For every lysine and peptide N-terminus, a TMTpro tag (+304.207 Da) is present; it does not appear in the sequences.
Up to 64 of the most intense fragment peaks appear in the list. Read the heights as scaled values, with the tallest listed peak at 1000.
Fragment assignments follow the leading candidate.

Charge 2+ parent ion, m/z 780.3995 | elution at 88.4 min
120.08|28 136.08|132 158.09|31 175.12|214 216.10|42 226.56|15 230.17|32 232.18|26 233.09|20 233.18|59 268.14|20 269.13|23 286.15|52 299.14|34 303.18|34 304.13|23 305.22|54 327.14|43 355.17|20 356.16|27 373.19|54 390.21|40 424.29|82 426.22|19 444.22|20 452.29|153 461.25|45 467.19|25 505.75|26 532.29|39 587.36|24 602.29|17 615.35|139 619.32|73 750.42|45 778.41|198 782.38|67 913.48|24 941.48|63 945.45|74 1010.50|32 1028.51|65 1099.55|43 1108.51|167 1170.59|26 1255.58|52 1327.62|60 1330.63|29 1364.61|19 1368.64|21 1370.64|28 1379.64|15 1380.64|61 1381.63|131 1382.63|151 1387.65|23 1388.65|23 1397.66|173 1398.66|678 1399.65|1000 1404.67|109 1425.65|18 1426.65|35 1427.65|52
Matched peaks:
y1	175.12
y2	303.18
y3	390.21
y4	461.25
y5	532.29
y6	619.32
y7	782.38
y8	945.45
y9	1108.51
b1	452.29
b2	615.35
b3	778.41
b4	941.48
b5	1028.51
b6	1099.55
b7	1170.59
y1-NH3	158.09
y2-NH3	286.15
y3-NH3	373.19
y4-NH3	444.22
y6-NH3	602.29
b5-H2O	1010.50
b9-NH3	1368.64
a1	424.29
a2	587.36
a3	750.42
a4	913.48
F immonium	120.08
Y immonium	136.08
intact tag	305.22
Rank 1: FYYYSAASQR
Chance of being right: 99%
Modifications: only the fixed ones
Calculated mass: 1558.7741 Da
Precursor error: +6.6 ppm
Matched intensity: 40%
Source protein: Rho GTPase-activating protein 39 (Arhgap39, P59281)
Residues: 80-89
Organism: Mus musculus
Precursor neutral mass: 1558.784 Da
Stretches of unproven order: none

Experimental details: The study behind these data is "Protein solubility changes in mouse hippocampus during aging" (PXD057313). Sampled organism(s): Mus musculus. The sample: run type: fraction series; material: hippocampus; fraction: 15. Digestion of the proteins employed trypsin. The spectra come from Orbitrap Exploris 480, and fragmentation was by HCD.